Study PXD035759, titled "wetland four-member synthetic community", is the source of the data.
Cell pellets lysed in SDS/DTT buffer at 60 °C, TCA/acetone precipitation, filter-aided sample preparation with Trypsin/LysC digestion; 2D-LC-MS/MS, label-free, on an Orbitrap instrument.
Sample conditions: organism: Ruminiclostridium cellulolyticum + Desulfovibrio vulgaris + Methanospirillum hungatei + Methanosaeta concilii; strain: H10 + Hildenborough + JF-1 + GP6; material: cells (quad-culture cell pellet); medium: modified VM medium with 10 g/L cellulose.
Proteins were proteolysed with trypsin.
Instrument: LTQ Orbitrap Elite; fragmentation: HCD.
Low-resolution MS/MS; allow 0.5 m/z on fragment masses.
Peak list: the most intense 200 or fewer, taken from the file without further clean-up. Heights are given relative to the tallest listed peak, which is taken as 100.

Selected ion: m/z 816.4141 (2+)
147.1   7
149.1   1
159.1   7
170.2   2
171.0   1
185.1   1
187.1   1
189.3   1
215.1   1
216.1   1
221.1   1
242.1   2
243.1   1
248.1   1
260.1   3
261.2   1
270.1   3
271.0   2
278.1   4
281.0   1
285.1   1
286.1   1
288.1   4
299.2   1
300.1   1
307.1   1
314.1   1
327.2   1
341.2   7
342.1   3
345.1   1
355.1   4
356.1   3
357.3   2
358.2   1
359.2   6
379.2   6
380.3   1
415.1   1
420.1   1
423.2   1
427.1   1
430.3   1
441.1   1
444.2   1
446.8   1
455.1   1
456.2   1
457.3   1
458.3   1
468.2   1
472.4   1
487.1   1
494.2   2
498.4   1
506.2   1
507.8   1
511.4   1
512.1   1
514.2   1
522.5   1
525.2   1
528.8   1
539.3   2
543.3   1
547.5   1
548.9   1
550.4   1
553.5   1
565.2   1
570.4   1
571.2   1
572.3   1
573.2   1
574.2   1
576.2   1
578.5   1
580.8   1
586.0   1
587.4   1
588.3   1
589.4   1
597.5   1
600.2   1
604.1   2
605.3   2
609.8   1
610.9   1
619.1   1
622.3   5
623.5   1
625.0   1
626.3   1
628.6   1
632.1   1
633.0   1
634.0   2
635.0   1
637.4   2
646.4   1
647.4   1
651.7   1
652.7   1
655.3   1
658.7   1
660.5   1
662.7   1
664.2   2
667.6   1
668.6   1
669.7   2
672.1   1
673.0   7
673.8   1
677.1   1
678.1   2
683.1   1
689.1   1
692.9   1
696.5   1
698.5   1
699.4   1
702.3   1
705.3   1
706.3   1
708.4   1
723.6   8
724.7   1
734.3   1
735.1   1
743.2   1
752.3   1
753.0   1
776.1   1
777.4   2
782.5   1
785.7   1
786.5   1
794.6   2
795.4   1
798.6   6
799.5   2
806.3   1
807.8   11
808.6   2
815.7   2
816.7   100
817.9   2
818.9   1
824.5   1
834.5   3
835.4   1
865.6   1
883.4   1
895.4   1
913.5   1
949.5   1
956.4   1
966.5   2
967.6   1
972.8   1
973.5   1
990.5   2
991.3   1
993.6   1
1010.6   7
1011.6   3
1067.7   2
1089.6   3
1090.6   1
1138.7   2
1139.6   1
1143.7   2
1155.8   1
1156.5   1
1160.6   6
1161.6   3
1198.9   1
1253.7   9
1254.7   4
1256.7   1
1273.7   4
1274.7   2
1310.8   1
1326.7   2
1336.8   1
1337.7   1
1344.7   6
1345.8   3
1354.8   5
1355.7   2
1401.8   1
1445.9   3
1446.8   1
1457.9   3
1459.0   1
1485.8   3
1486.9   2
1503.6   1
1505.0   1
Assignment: WTALAVRPDQDTMK
How sure: very high
Modified residues: none
Formula: C71H114N20O22S
Calculated monoisotopic mass: 1630.8137 Da
Mass error: -0.0 ppm
Source protein: Glucanase (Ccel_0732, B8I7V4)
Organism: Ruminiclostridium cellulolyticum
Residues whose order the peaks leave open: none
Ions assigned:
ion	m/z
y1	147.1
b2-H2O	270.1
y2	278.1
b2	288.1
b3-H2O	341.2
b3	359.2
y3	379.2
y3 M+1	380.3
b4	472.4
y4	494.2
b5-H2O	525.2
b5	543.3
y5	622.3
y11++	637.4
y12++	673.0
y13++	723.6
b7	798.6
b7 M+1	799.5
p-H2O++	807.8
y7	834.5
y7 M+1	835.4
b8	895.4
y8	990.5
y8 M+1	991.3
b9-NH3	993.6
b9	1010.6
b9 M+1	1011.6
y9	1089.6
y9 M+1	1090.6
b10	1138.7
b10 M+1	1139.6
y10	1160.6
y10 M+1	1161.6
b11	1253.7
b11 M+1	1254.7
y11-NH3	1256.7
y11	1273.7
y11 M+1	1274.7
b12-H2O	1336.8
b12-NH3	1337.7
y12	1344.7
y12 M+1	1345.8
b12	1354.8
b12 M+1	1355.7
y13	1445.9
y13 M+1	1446.8
b13	1485.8
b13 M+1	1486.9